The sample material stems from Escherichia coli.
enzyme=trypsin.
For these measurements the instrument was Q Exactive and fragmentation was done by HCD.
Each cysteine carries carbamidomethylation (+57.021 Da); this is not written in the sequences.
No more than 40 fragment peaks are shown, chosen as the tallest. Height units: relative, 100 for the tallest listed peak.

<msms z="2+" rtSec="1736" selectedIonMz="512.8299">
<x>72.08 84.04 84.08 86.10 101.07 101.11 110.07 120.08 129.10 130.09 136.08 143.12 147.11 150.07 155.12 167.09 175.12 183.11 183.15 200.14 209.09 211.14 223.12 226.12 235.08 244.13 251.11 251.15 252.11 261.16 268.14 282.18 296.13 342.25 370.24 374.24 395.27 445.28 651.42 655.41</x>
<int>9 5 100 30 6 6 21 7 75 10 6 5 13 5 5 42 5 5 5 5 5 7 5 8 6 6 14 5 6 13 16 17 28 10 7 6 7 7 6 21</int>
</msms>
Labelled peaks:
147.11 → y1 +K
261.16 → y2 +N
374.24 → y3 +L
445.28 → y4 +A
655.41 → y6 +PL
200.14 → b2 +KA
370.24 → b4 +GI
651.42 → b7 +PLA
129.10 → y1-H2O
130.09 → y1-NH3
244.13 → y2-NH3
183.11 → b2-NH3
282.18 → b6-NH3²⁺
101.11 → a1
342.25 → a4
395.27 → internal-IPLA
84.08 → immonium K-NH3
86.10 → immonium L/I
Sequences that fit:
* KAGIPLALNK - 99%
Elemental formula: C47H85N13O12
Calculated monoisotopic mass: 1023.6441 Da
Share of listed intensity explained: 61%
Cleavages seen: 6 of 9
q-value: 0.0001